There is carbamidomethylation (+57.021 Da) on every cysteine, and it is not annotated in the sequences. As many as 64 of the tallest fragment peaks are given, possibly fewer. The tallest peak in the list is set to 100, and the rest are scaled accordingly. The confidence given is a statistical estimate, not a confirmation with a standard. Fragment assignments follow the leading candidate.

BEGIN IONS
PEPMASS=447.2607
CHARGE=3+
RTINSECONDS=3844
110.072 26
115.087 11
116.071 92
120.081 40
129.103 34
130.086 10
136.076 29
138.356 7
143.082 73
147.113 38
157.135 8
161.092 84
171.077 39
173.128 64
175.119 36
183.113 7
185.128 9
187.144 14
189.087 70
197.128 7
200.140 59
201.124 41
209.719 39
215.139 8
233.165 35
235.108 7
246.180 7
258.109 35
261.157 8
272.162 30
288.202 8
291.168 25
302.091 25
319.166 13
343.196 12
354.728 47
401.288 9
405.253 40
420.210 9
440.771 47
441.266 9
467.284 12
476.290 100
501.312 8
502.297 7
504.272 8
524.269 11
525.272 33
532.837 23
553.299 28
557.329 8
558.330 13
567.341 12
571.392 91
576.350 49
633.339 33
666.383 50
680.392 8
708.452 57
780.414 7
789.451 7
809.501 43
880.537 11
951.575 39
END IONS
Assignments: {"175.12": "y(1) +R", "288.20": "y(2) +I", "401.29": "y(3) +L", "571.39": "y(5) +GL", "708.45": "y(6) +H", "354.73": "y(6)++", "809.50": "y(7) +T", "405.25": "y(7)++", "880.54": "y(8) +A", "440.77": "y(8)++", "951.58": "y(9) +A", "476.29": "y(9)++", "532.84": "y(10)++ +L", "576.35": "y(11)++ +S", "189.09": "b(2) +ST", "467.28": "y(9)-H2O++", "567.34": "y(11)-H2O++", "171.08": "b(2)-H2O", "258.11": "b(3)-H2O", "161.09": "a(2)", "115.09": "internal-AA-CO", "143.08": "internal-AA", "157.14": "internal-LA-CO", "173.13": "internal-SL-CO", "183.11": "internal-SL-H2O", "185.13": "internal-LA", "201.12": "internal-SL", "272.16": "internal-SLA", "343.20": "internal-SLAA", "110.07": "imm H"}
Ranked matches: {"STSLAATHGLLIR": 0.99}
Formula: C58H102N18O18; Calculated mass: 1338.7619 Da; Precursor error: -1.3 ppm; Intensity explained: 61%; Backbone bonds with an ion: 10 of 12; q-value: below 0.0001; Organism: Liquorilactobacillus hordei; Measured neutral mass: 1338.760 Da; Order not fixed by the main ion series: S1-T2, G9-L10

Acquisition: Sample details: organism: Liquorilactobacillus hordei; strain: TMW 1.1822; material: whole culture cells; treatment: none (single culture); time: 10 hour; medium: water kefir medium. Digest: trypsin. MS instrument: Q Exactive HF | fragmentation: HCD.